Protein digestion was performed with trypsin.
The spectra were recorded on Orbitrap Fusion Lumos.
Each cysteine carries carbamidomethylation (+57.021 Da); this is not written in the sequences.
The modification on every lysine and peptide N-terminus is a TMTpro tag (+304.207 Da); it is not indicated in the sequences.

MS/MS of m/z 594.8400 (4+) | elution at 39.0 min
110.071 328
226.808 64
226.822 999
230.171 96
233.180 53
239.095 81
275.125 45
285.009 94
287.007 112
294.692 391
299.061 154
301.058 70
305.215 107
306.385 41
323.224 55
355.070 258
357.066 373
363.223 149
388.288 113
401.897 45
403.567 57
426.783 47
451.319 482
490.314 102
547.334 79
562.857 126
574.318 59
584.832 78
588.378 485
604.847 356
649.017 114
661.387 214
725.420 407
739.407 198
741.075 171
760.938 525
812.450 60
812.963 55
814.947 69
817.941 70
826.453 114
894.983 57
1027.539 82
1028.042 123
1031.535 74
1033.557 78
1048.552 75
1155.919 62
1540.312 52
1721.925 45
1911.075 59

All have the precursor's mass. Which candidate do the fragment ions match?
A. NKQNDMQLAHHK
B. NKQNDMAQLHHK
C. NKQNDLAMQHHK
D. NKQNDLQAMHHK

D; NKQNDLQAMHHK. b and y ions matched to peaks: 10 for A, 10 for B, 11 for C and 13 for D.

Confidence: 0.99
Ions assigned:
760.94 → b8^2
588.38 → y2
451.32 → y1
725.42 → b7^2
294.69 → y2^2
604.85 → b5^2
110.07 → immonium H
661.39 → b6^2
363.22 → y3^2
826.45 → b9^2
305.22 → whole tag
490.31 → b3^2
547.33 → b4^2
584.83 → y7^2
817.94 → b9-NH3^2
894.98 → b10^2
275.13 → internal-HH